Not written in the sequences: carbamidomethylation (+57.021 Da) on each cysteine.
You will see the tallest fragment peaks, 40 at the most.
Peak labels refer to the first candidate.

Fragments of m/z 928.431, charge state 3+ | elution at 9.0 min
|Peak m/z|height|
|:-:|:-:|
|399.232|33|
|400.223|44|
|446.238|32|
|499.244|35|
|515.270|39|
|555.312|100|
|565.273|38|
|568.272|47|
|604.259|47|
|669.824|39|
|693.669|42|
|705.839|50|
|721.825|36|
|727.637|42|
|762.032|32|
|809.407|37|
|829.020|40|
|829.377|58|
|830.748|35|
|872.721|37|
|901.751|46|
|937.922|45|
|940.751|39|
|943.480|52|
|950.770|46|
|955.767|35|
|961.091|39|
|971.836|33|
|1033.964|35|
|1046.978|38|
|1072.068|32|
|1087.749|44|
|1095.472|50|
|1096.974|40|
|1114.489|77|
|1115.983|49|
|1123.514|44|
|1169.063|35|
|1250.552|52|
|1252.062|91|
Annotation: 555.31 -> b6, 669.82 -> b13^2, 809.41 -> y7, 1250.55 -> y23^2
Top hit: GLLDGVGM(ox)QSHINADMN(deam)GFSGIQNYK, 0.10; GLLDGVGMQSHINADM(ox)N(deam)GFSGIQNYK, 0.10; GLLDGVGM(ox)QSHIN(deam)ADMNGFSGIQNYK, 0.05
Positional isomers that this scan does not fully resolve.
Measured neutral mass: 2782.271 Da

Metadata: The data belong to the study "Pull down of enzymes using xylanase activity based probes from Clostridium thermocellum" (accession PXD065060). This one is from Acetivibrio thermocellus DSM 2360. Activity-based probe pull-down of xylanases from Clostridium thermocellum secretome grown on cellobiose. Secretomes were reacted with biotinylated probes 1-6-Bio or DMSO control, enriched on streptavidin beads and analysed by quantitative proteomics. The sample: strain: DSM 2360; material: secretome; medium: MTC medium with cellobiose. Proteins were digested with trypsin. For these measurements the instrument was timsTOF HT.